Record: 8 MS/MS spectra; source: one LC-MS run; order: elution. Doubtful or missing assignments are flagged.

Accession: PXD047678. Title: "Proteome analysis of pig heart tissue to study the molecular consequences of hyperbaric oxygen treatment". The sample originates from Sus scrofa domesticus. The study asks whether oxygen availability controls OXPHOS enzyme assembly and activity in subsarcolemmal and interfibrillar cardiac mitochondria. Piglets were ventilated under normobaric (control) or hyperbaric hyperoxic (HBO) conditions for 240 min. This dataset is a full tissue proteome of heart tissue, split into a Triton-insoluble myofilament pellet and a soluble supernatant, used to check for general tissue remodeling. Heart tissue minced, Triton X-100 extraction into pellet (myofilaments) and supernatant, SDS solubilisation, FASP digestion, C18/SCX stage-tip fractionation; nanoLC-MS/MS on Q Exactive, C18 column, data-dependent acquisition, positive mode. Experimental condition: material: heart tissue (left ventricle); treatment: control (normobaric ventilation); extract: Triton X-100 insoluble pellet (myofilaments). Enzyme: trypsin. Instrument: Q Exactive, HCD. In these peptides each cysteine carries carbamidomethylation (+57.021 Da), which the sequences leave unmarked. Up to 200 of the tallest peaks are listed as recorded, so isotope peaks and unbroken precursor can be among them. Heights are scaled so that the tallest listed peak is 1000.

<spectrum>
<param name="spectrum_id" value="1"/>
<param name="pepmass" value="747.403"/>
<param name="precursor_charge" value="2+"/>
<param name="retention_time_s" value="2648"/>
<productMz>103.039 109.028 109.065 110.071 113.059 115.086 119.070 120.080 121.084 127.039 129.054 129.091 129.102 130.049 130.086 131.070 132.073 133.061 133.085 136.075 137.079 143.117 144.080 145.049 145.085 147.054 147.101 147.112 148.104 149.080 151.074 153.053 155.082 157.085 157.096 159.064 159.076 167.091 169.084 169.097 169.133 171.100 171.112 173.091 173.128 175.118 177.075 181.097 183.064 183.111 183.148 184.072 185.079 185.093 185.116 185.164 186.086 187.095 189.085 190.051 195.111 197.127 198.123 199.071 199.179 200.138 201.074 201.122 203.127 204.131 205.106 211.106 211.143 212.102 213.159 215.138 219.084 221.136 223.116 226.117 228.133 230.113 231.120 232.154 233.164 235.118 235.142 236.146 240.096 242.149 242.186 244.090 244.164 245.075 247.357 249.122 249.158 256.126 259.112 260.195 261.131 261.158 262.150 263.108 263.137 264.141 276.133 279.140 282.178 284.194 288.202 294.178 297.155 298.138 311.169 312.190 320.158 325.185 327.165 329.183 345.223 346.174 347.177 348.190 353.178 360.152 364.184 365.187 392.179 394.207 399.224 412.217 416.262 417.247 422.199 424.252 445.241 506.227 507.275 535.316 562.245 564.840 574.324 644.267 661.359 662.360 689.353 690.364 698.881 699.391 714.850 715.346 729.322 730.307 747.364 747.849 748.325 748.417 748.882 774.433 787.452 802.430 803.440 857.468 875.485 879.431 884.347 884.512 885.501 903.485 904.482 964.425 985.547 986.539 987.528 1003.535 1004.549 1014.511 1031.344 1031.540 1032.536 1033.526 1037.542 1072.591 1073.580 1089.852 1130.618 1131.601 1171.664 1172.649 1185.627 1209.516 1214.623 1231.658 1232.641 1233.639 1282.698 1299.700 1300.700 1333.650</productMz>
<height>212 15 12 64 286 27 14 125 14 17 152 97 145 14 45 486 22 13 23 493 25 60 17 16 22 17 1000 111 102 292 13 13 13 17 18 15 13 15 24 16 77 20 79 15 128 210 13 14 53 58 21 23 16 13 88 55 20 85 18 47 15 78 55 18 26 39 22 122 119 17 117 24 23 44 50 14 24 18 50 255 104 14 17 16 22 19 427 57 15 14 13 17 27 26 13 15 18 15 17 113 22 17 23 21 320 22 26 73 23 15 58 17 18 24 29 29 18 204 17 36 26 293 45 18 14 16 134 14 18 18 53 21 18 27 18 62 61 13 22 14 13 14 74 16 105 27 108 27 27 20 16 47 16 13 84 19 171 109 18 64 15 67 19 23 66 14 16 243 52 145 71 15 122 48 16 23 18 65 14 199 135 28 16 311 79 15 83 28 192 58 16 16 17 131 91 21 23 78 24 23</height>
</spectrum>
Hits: {"YVTVQTIS(+27.99)GTGALR": "more likely than not", "YVTVQT(+27.99)ISGTGALR": "less likely"}
The doubt is over which residue is modified.
Fragment ions (top candidate):
* 175.12 = y1
* 288.20 = y2
* 416.26 = y4
* 574.32 = y6
* 689.35 = y7
* 802.43 = y8
* 903.49 = y9
* 1031.54 = y10
* 1130.62 = y11
* 1231.66 = y12
* 263.14 = b2
* 364.18 = b3
* 1014.51 = y10-NH3
* 507.28 = y10-H2O(2+)
* 1214.62 = y12-NH3
* 346.17 = b3-H2O
* 445.24 = b4-H2O
* 235.14 = a2
* 212.10 = TGA-H2O internal
* 230.11 = TGA internal
* 242.15 = GAL internal
* 136.08 = imm(Y)
* 137.08 = imm(Y) isotope
* 236.15 = a2 isotope
* 264.14 = b2 isotope
* 347.18 = b3-H2O isotope
* 365.19 = b3 isotope
* 803.44 = y8 isotope
* 904.48 = y9 isotope
* 1032.54 = y10 isotope

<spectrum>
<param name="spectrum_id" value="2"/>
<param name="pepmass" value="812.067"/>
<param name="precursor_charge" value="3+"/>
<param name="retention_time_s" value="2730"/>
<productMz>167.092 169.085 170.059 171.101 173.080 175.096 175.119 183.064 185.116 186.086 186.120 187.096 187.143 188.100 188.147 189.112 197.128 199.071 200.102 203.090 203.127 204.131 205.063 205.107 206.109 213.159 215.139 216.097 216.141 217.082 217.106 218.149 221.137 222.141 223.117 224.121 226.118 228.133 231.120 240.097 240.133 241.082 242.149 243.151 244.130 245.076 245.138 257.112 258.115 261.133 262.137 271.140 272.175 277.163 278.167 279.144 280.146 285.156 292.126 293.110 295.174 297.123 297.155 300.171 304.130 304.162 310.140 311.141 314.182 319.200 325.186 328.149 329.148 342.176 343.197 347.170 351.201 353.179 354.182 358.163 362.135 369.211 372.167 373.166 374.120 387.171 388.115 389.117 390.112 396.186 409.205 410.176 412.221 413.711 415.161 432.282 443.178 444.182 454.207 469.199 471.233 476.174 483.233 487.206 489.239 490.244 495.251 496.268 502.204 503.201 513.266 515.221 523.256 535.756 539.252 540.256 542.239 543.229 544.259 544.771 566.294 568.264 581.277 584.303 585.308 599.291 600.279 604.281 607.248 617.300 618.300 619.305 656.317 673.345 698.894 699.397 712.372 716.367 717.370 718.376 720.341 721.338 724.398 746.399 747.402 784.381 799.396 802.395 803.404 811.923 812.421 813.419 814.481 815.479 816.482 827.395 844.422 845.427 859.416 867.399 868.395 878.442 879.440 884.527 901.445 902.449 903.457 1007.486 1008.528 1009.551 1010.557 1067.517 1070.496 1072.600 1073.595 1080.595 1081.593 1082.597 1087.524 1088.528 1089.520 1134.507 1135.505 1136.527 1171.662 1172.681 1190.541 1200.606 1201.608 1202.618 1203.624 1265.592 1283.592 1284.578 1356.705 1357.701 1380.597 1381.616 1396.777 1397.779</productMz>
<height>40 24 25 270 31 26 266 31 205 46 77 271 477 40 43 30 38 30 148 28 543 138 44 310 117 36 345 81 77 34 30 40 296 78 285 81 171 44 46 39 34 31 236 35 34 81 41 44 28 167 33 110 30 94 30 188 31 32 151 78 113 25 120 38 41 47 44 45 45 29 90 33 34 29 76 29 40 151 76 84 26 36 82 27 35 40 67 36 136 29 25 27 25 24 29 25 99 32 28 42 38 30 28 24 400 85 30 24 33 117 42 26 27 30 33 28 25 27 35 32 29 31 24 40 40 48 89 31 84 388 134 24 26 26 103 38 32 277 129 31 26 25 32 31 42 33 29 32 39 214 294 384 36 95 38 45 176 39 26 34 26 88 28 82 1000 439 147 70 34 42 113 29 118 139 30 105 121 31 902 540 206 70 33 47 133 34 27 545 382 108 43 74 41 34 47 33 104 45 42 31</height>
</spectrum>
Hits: {"TLQSTAAEQM(+15.99)GVIWGQVQGQER at M+1": "almost certain"}
Fragment ions:
* 175.12 = y1
* 304.16 = y2
* 489.24 = y4
* 617.30 = y5
* 716.37 = y6
* 844.42 = y7
* 901.45 = y8
* 1087.52 = y9
* 544.26 = y9(2+)
* 1200.61 = y10
* 1356.71 = y12
* 215.14 = b2
* 343.20 = b3
* 673.35 = b7
* 802.40 = b8
* 1134.51 = b11
* 471.23 = y4-H2O
* 599.29 = y5-H2O
* 600.28 = y5-NH3
* 827.40 = y7-NH3
* 413.71 = y7-H2O(2+)
* 1070.50 = y9-NH3
* 535.76 = y9-NH3(2+)
* 197.13 = b2-H2O
* 325.19 = b3-H2O
* 412.22 = b4-H2O
* 513.27 = b5-H2O
* 584.30 = b6-H2O
* 656.32 = b7-NH3
* 784.38 = b8-H2O
* 187.14 = a2
* 186.09 = GQ internal
* 205.06 = M(+15.99)G internal
* 213.16 = VI internal
* 216.10 = QS internal
* 226.12 = TAA-H2O internal
* 228.13 = QV internal
* 242.15 = LQ internal
* 244.13 = TAA internal
* 272.18 = IW-CO internal
* 285.16 = GQV internal
* 300.17 = IW internal
* 304.13 = M(+15.99)GV internal
* 372.17 = WGQ internal
* 188.15 = a2 isotope
* 216.14 = b2 isotope
* 243.15 = LQ internal isotope
* 490.24 = y4 isotope
* 585.31 = b6-H2O isotope
* 618.30 = y5 isotope
* 619.31 = y5 2nd isotope
* 717.37 = y6 isotope
* 718.38 = y6 2nd isotope
* 803.40 = b8 isotope
* 845.43 = y7 isotope
* 902.45 = y8 isotope
* 903.46 = y8 2nd isotope
* 1088.53 = y9 isotope
* 1135.51 = b11 isotope
* 1201.61 = y10 isotope
* 1202.62 = y10 2nd isotope
* 1203.62 = y10 3rd isotope
* 1357.70 = y12 isotope

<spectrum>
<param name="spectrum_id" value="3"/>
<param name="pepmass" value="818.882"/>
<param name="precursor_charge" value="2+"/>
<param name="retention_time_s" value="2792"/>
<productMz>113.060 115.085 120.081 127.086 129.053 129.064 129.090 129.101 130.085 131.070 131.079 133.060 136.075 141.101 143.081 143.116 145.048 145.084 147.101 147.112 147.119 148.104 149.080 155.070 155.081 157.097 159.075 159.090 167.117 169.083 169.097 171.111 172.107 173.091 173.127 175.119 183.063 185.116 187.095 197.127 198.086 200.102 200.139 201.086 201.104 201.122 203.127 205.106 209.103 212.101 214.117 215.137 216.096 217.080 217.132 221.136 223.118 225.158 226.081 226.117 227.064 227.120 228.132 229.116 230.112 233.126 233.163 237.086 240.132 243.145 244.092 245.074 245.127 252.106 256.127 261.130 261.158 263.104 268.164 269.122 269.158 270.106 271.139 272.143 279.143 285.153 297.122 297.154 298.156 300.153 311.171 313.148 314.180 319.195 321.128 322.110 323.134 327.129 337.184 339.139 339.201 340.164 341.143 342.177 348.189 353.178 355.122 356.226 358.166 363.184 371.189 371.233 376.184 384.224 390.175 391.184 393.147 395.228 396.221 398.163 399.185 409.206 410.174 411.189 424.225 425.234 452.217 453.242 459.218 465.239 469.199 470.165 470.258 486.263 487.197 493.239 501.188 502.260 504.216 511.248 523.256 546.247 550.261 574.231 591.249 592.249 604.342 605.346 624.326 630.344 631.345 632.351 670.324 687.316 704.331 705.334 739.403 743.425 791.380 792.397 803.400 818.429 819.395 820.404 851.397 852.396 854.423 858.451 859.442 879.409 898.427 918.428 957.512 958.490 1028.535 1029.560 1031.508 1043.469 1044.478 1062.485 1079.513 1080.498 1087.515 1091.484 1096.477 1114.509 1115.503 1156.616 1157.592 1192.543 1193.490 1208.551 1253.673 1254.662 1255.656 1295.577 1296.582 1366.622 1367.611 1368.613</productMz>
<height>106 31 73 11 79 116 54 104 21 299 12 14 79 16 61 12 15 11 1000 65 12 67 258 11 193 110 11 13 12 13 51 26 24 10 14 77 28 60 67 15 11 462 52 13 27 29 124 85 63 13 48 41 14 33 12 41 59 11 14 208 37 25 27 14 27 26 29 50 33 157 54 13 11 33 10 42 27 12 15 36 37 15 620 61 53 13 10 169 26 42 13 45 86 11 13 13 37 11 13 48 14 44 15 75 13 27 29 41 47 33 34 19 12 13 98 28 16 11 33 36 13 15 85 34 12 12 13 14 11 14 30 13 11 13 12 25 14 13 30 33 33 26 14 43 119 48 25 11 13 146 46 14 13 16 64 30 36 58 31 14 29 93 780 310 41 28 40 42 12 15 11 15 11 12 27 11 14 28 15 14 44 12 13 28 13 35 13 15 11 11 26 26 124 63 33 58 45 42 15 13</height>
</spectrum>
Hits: {"AGAAASES(+27.99)LFISNHAY": "highly likely"}
Fragment ions:
* 390.18 = y3
* 504.22 = y4
* 591.25 = y5
* 704.33 = y6
* 851.40 = y7
* 1079.51 = y9
* 1208.55 = y10
* 1295.58 = y11
* 1366.62 = y12
* 129.06 = b2
* 200.10 = b3
* 271.14 = b4
* 342.18 = b5
* 487.20 = y4-NH3
* 574.23 = y5-NH3
* 687.32 = y6-NH3
* 1062.49 = y9-NH3
* 411.19 = b6-H2O
* 172.11 = a3
* 243.15 = a4
* 314.18 = a5
* 212.10 = AAS-H2O internal
* 214.12 = AAA internal
* 230.11 = AAS internal
* 321.13 = SNH-H2O internal
* 339.14 = SNH internal
* 348.19 = FIS internal
* 376.18 = S(+27.99)LF internal
* 410.17 = SNHA internal
* 120.08 = imm(F)
* 136.08 = imm(Y)
* 201.10 = b3 isotope
* 272.14 = b4 isotope
* 592.25 = y5 isotope
* 705.33 = y6 isotope
* 852.40 = y7 isotope
* 1296.58 = y11 isotope

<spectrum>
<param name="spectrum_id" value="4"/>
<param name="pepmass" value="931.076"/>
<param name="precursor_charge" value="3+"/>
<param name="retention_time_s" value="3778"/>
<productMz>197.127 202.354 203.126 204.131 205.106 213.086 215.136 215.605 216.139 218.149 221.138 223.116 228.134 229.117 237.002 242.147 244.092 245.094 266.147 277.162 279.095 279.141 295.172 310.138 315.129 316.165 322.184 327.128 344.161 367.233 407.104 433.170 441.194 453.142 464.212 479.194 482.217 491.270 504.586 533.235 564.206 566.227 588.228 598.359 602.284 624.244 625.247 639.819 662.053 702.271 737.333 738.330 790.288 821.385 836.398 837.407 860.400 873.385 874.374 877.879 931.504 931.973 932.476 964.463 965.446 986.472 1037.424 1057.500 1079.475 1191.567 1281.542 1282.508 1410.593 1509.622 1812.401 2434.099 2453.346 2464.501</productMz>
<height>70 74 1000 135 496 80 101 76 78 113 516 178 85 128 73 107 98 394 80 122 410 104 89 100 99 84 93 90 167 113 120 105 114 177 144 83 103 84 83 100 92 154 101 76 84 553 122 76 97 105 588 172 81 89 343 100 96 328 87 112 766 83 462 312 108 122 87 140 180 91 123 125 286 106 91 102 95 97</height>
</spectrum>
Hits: {"YDATMVEINPM(+15.99)VEDSDGAVLCMDAK at M+1": "more likely than not", "YDATM(+15.99)VEINPMVEDSDGAVLCMDAK at M+1": "less likely"}
The doubt is over which residue is modified.
Fragment ions (top candidate):
* 218.15 = y2
* 464.21 = y4
* 624.24 = y5
* 737.33 = y6
* 836.40 = y7
* 964.46 = y9
* 1079.48 = y10
* 1410.59 = y13
* 279.10 = b2
* 1281.54 = b11
* 1509.62 = b13
* 433.17 = b4-H2O
* 564.21 = b5-H2O
* 228.13 = GAV internal
* 244.09 = DGA internal
* 344.16 = PM(+15.99)V internal
* 407.10 = CMD internal
* 588.23 = PM(+15.99)VED internal
* 625.25 = y5 isotope
* 738.33 = y6 isotope
* 837.41 = y7 isotope

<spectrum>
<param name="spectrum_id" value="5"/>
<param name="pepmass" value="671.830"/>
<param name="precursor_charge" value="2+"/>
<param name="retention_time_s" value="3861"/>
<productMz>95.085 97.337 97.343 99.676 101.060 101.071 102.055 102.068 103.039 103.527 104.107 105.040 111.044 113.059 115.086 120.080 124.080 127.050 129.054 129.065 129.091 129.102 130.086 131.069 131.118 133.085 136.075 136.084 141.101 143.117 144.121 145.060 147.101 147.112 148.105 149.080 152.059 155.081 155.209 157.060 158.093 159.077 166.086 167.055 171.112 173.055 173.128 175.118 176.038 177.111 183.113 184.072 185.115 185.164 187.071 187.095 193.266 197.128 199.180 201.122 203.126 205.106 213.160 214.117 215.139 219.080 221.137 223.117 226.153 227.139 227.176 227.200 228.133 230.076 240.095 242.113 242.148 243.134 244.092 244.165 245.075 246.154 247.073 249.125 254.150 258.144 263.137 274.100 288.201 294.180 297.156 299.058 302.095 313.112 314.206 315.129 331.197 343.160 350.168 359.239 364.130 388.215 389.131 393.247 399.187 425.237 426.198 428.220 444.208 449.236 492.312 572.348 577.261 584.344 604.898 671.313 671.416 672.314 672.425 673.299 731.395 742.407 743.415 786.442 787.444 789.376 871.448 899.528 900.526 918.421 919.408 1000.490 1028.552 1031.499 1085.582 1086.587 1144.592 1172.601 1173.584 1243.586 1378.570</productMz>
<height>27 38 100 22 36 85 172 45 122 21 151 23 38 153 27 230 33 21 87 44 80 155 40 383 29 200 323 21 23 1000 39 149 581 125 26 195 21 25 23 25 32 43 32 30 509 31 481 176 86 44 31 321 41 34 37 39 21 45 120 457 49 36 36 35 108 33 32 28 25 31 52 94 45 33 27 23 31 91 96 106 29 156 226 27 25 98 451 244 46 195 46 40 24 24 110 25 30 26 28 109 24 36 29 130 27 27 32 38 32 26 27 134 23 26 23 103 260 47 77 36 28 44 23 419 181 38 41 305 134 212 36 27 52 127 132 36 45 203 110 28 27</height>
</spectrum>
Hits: {"VAGDEESYVVFK": "highly likely"}
Fragment ions:
* 147.11 = y1
* 294.18 = y2
* 393.25 = y3
* 492.31 = y4
* 742.41 = y6
* 871.45 = y7
* 1000.49 = y8
* 1243.59 = y11
* 171.11 = b2
* 228.13 = b3
* 343.16 = b4
* 129.10 = y1-H2O
* 130.09 = y1-NH3
* 143.12 = a2
* 244.09 = AGD internal
* 302.10 = GDE internal
* 350.17 = SYV internal
* 449.24 = SYVV internal
* 102.06 = imm(E)
* 120.08 = imm(F)
* 136.08 = imm(Y)
* 144.12 = a2 isotope
* 743.42 = y6 isotope

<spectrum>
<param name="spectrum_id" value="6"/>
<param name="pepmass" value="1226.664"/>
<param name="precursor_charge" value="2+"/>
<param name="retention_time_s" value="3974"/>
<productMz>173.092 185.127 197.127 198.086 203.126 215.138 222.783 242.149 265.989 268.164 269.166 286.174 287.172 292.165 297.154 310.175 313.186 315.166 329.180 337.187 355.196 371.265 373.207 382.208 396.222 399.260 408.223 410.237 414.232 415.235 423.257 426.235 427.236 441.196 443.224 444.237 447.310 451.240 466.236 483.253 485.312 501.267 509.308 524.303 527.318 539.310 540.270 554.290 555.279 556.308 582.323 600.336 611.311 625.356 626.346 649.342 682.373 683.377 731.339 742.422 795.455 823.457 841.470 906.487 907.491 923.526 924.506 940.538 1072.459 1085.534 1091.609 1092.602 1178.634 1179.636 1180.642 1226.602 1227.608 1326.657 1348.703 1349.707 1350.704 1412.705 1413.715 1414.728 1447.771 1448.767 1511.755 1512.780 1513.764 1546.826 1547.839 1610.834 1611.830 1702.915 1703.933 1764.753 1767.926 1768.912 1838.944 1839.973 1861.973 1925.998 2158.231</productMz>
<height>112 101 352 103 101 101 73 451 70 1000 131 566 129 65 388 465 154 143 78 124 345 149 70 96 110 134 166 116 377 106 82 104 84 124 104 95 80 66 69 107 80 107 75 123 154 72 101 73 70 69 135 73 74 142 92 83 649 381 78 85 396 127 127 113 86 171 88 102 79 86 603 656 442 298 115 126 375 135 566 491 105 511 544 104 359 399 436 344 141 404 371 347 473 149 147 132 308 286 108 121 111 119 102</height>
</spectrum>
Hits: {"ITALQSAGVVVSM(+15.99)SPAQLGTTIYK at M+1": "almost certain"}
Fragment ions:
* 310.18 = y2
* 423.26 = y3
* 524.30 = y4
* 625.36 = y5
* 682.37 = y6
* 795.46 = y7
* 923.53 = y8
* 1091.61 = y10
* 1178.63 = y11
* 1412.71 = y13
* 1511.76 = y14
* 1610.83 = y15
* 215.14 = b2
* 286.17 = b3
* 399.26 = b4
* 527.32 = b5
* 742.42 = b8
* 841.47 = b9
* 940.54 = b10
* 292.17 = y2-H2O
* 906.49 = y8-NH3
* 1348.70 = y13-CH4SO
* 1447.77 = y14-CH4SO
* 197.13 = b2-H2O
* 268.16 = b3-H2O
* 509.31 = b5-H2O
* 823.46 = b9-H2O
* 371.27 = a4
* 173.09 = TA internal
* 185.13 = AL internal
* 242.15 = LQ internal
* 297.15 = PAQ internal
* 313.19 = ALQ internal
* 315.17 = SAGV internal
* 329.18 = LQS internal
* 373.21 = LGTT internal
* 410.24 = PAQL internal
* 414.23 = TALQ internal
* 269.17 = b3-H2O isotope
* 415.24 = TALQ internal isotope
* 683.38 = y6 isotope
* 907.49 = y8-NH3 isotope
* 1179.64 = y11 isotope
* 1180.64 = y11 2nd isotope
* 1349.71 = y13-CH4SO isotope
* 1350.70 = y13-CH4SO 2nd isotope
* 1413.72 = y13 isotope
* 1414.73 = y13 2nd isotope
* 1448.77 = y14-CH4SO isotope
* 1611.83 = y15 isotope

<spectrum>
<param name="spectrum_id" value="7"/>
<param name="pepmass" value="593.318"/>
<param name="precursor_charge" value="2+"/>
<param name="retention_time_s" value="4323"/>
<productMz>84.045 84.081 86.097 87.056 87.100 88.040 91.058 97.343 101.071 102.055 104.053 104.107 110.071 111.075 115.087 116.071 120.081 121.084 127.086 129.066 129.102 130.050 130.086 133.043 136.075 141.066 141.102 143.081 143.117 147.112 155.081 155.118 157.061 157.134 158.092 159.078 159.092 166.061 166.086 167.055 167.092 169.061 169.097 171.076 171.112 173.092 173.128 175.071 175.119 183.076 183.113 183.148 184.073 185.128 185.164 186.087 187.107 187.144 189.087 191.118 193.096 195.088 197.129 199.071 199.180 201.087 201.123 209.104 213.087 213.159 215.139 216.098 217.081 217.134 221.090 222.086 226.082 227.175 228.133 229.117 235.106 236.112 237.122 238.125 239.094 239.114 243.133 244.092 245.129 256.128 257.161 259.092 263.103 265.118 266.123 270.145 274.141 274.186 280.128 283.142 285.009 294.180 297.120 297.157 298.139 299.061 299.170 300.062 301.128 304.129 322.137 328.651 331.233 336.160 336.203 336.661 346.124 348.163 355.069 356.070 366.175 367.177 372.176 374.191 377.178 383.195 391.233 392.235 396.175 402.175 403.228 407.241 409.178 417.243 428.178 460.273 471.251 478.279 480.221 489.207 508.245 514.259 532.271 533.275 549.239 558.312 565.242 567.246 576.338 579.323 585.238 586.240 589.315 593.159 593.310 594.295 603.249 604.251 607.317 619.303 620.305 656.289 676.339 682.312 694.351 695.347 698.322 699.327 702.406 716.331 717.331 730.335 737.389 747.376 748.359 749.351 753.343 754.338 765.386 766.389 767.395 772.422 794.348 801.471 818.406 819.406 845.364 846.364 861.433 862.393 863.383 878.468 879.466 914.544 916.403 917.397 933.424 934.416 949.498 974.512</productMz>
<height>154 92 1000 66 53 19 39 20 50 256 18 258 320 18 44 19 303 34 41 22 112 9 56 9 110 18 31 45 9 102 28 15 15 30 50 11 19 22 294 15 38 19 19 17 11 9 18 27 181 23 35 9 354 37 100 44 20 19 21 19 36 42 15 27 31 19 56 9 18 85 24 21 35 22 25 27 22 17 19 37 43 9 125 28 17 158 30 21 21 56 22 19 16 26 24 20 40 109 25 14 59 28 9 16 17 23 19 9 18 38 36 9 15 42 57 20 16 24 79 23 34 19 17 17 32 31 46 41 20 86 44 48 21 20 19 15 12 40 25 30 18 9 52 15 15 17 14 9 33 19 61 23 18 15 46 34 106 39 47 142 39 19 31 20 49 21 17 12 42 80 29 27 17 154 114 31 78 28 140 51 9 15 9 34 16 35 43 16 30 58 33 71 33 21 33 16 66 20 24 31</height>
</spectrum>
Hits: {"VVHAAESALAAF": "almost certain"}
Fragment ions:
* 166.09 = y1
* 237.12 = y2
* 336.20 = b3
* 407.24 = b4
* 478.28 = b5
* 607.32 = b6
* 694.35 = b7
* 765.39 = b8
* 383.20 = b8(2+)
* 878.47 = b9
* 949.50 = b10
* 589.32 = b6-H2O
* 676.34 = b7-H2O
* 747.38 = b8-H2O
* 374.19 = b8-H2O(2+)
* 579.32 = a6
* 737.39 = a8
* 84.05 = imm(E-H2O)
* 86.10 = imm(L/I)
* 102.06 = imm(E)
* 110.07 = imm(H)
* 120.08 = imm(F)
* 87.10 = imm(L/I) isotope
* 111.08 = imm(H) isotope
* 121.08 = imm(F) isotope
* 238.13 = y2 isotope
* 766.39 = b8 isotope
* 767.40 = b8 2nd isotope
* 879.47 = b9 isotope

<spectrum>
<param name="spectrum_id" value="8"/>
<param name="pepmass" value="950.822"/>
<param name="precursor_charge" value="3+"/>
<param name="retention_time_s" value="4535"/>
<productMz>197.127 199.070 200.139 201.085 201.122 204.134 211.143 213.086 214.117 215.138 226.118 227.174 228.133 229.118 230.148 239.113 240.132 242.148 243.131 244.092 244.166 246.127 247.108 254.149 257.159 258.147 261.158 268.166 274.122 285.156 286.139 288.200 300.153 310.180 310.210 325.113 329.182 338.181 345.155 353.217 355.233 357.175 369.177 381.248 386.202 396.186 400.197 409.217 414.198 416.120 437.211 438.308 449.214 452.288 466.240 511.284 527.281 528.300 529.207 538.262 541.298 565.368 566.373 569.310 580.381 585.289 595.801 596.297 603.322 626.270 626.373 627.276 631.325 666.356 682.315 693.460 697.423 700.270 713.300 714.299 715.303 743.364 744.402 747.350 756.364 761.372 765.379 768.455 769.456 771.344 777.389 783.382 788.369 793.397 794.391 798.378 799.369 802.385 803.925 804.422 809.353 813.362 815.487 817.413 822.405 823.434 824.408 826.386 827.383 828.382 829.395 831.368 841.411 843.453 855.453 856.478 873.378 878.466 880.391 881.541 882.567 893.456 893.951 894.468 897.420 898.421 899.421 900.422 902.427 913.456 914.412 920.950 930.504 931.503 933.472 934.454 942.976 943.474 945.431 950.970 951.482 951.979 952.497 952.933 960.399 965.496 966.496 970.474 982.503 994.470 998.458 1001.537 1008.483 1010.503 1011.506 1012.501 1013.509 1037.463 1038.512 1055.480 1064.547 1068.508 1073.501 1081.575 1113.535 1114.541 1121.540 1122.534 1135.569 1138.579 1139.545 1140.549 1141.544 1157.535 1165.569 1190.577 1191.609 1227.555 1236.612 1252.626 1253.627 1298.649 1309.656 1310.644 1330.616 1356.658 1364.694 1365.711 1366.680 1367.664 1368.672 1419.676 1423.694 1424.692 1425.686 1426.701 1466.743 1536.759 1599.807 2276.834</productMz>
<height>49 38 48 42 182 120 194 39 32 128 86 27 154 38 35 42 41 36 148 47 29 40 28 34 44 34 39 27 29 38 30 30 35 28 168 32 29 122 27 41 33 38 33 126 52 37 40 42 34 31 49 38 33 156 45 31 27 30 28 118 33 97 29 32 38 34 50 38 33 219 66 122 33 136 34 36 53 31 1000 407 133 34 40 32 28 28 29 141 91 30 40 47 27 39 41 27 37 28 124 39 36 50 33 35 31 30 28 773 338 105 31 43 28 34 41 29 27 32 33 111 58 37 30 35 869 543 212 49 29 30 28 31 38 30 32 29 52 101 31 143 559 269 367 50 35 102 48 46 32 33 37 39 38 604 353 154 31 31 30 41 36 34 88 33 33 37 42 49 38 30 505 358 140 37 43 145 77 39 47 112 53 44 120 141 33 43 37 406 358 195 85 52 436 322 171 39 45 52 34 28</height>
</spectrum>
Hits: {"STKPIVAAIN(+0.98)GTCLGGGLELAISCQYR": "highly likely"}
Fragment ions:
* 338.18 = y2
* 466.24 = y3
* 626.27 = y4
* 713.30 = y5
* 826.39 = y6
* 897.42 = y7
* 449.21 = y7(2+)
* 1010.50 = y8
* 1139.55 = y9
* 1252.63 = y10
* 1309.66 = y11
* 1366.68 = y12
* 1423.69 = y13
* 1536.76 = y14
* 697.42 = b7
* 768.46 = b8
* 881.54 = b9
* 809.35 = y6-NH3
* 880.39 = y7-NH3
* 1121.54 = y9-H2O
* 1122.53 = y9-NH3
* 1068.51 = y20-H2O(2+)
* 300.15 = b3-NH3
* 569.31 = b12-NH3(2+)
* 1466.74 = b15-H2O
* 201.12 = IS internal
* 211.14 = PI internal
* 215.14 = LE-CO internal
* 228.13 = LGG internal
* 229.12 = IN(+0.98) internal
* 230.15 = TK internal
* 242.15 = VAA internal
* 243.13 = LE internal
* 246.13 = CL-CO internal
* 274.12 = CL internal
* 285.16 = LGGG internal
* 286.14 = IN(+0.98)G internal
* 310.21 = PIV internal
* 355.23 = IVAA internal
* 357.18 = AIN(+0.98)G internal
* 381.25 = PIVA internal
* 438.31 = KPIV internal
* 452.29 = PIVAA internal
* 565.37 = PIVAAI internal
* 566.37 = PIVAAI internal isotope
* 627.28 = y4 isotope
* 714.30 = y5 isotope
* 715.30 = y5 2nd isotope
* 769.46 = b8 isotope
* 827.38 = y6 isotope
* 828.38 = y6 2nd isotope
* 898.42 = y7 isotope
* 899.42 = y7 2nd isotope
* 900.42 = y7 3rd isotope
* 1011.51 = y8 isotope
* 1012.50 = y8 2nd isotope
* 1013.51 = y8 3rd isotope
* 1140.55 = y9 isotope
* 1141.54 = y9 2nd isotope
* 1253.63 = y10 isotope
* 1424.69 = y13 isotope
* 1425.69 = y13 2nd isotope
* 1426.70 = y13 3rd isotope